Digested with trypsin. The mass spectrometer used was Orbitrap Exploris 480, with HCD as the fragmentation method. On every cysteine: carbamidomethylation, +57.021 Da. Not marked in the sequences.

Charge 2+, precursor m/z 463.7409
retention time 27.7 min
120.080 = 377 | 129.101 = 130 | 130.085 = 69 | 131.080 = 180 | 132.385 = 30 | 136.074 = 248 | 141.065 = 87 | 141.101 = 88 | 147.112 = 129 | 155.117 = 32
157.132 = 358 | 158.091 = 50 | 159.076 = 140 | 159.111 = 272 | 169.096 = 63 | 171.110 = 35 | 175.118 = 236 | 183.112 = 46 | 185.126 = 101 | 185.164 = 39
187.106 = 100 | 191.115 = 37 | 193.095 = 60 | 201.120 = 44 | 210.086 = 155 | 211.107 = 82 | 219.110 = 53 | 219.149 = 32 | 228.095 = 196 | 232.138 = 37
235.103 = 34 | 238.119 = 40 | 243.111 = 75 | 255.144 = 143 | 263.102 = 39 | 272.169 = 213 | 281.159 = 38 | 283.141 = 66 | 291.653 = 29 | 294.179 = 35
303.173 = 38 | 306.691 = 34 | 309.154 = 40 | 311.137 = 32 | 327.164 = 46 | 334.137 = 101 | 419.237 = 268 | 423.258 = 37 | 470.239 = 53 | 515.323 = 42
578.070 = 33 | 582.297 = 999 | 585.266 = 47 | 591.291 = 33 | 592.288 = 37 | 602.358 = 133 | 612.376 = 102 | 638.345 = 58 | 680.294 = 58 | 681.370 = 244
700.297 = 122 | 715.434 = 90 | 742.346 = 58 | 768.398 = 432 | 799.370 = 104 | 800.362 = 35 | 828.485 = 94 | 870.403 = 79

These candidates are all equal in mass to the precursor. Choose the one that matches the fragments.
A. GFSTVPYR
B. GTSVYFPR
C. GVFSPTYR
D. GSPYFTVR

GTSVYFPR, choice B. Number of matched b and y ions: 1 for A, 8 for B, 1 for C and 1 for D.

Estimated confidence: very strong
Peak labels:
120.080 → Imm-F
131.080 → a2
136.074 → Imm-Y
141.065 → b2-H2O
158.091 → y1-NH3
159.076 → b2
159.111 → int(SV-CO)
169.096 → int(SV-H2O)
175.118 → y1
187.106 → int(SV)
228.095 → b3-H2O
255.144 → y2-NH3
272.169 → y2
283.141 → y4-NH3++
291.653 → y4++
311.137 → int(YF)
327.164 → b4-H2O
419.237 → y3
582.297 → y4
681.370 → y5
768.398 → y6